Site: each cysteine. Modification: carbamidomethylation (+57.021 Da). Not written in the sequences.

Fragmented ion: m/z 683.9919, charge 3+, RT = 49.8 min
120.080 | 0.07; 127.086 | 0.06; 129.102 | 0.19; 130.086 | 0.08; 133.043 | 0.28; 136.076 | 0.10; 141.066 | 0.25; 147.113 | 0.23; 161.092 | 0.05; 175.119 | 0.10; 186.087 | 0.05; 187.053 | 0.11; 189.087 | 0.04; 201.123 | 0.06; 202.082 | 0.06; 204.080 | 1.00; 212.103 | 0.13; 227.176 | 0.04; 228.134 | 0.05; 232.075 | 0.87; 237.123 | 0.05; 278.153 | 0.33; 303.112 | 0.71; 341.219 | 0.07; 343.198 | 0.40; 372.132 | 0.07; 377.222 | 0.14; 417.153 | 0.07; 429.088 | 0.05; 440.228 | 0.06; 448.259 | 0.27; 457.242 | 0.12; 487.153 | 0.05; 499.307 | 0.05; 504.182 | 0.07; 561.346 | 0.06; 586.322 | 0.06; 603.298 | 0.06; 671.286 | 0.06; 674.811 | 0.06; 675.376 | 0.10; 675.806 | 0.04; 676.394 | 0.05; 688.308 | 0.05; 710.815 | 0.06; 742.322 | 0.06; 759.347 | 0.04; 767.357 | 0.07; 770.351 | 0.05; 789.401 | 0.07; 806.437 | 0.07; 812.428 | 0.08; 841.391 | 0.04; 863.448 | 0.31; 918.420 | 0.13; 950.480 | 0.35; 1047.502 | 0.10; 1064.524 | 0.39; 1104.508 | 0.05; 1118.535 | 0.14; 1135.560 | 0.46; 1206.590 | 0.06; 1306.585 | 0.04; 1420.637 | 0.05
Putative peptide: TSQTVINSDSVEWYQHR
Certainty: strong, 90%
Chemical formula: C88H132N26O31
Calculated monoisotopic mass: 2048.9552 Da
Mass error: -0.6 ppm
Bonds covered: 7 of 16
From protein: Ig-like domain-containing protein (A0A8P4FXG3)
Residues: 58-74
Neutral mass: 2048.954 Da
Residues whose order the peaks leave open: T1-S2, Q3-V5, S8-V11, E12-W13, Y14-H16
Fragment matches: 918.420 = y6, 175.119 = y1, 136.076 = immonium Y, 767.357 = y12^2+, 603.298 = y4, 710.815 = y11^2+, 1420.637 = y11, 161.092 = a2, 189.087 = b2, 1306.585 = y10

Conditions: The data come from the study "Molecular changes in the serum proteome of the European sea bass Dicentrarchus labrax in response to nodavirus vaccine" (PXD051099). Species of origin: Dicentrarchus labrax. Experimental condition: material: blood serum. The digesting enzyme was trypsin. Instrument for these spectra: Orbitrap Exploris 480.